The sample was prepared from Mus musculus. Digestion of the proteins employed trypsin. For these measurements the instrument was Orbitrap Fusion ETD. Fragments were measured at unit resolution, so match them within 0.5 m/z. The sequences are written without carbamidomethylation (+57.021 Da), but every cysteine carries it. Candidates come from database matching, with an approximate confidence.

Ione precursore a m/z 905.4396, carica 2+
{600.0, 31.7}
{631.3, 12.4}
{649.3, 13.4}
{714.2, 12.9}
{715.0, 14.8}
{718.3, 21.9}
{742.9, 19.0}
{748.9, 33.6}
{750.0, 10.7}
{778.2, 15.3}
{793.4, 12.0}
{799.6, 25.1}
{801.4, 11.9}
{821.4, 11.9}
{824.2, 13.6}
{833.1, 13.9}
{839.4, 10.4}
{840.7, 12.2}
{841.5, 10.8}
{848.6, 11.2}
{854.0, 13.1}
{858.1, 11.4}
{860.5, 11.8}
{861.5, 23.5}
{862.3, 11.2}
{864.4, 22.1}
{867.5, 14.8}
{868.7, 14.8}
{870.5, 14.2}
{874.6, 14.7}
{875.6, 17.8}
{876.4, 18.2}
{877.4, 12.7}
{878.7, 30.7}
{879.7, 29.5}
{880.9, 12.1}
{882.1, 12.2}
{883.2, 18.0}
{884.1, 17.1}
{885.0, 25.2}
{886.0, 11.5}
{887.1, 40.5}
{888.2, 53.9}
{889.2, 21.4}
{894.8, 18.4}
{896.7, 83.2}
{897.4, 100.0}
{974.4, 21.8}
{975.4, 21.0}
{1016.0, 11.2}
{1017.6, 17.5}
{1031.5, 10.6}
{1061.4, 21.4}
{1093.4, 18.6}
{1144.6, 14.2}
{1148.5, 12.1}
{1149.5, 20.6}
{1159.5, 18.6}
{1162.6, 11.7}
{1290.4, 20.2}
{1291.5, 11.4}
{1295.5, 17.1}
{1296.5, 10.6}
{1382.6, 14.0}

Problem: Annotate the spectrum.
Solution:
mz,ion
649.3,y5
778.2,y6
896.7,parent-H2O²⁺
974.4,y8
1061.4,y9
1148.5,y10
1295.5,y11
1296.5,y11 isotope
1382.6,y12

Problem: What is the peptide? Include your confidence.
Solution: QADLSFSSPVEMKNEK - very high, 99%

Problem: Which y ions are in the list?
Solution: y5, y6, y8, y9, y10, y11 and y12.